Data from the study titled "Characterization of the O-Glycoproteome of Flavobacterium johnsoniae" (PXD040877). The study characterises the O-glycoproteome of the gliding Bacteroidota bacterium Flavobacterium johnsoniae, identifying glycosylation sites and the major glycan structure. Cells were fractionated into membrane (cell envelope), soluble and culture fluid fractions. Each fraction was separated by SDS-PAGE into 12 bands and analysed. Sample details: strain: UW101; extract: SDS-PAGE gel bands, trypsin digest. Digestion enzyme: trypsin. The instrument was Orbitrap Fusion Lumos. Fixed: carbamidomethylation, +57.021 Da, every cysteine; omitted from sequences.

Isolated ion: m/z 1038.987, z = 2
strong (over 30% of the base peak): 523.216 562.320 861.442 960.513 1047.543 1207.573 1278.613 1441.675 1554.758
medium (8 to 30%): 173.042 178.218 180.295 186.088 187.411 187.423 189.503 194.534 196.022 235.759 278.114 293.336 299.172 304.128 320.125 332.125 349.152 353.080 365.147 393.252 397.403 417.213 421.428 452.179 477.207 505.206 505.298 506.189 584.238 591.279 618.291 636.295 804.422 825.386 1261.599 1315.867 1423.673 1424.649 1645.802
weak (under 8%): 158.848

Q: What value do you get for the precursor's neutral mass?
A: 2075.959 Da, where the mass equals 2 times (m/z − 1.00728).

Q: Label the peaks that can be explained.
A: 505.298 y5, 562.320 y6, 804.422 y8, 861.442 y9, 960.513 y10, 1047.543 y11, 1207.573 y12, 1278.613 y13, 1441.675 y14, 1554.758 y15, 452.179 b4, 523.216 b5, 636.295 b6, 1423.673 y14-18, 1424.649 y14-17, 320.125 b3-18, 505.206 b5-18, 506.189 b5-17, 618.291 b6-18, 186.088 int. NA, 278.114 int. YN, 299.172 int. NAL, 349.152 int. YNA, 365.147 int. SYN

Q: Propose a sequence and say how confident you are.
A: SSYNALYACSVGNQGSGTIK - almost certain

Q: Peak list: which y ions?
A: y5, y6, y8, y9, y10, y11, y12, y13, y14 and y15.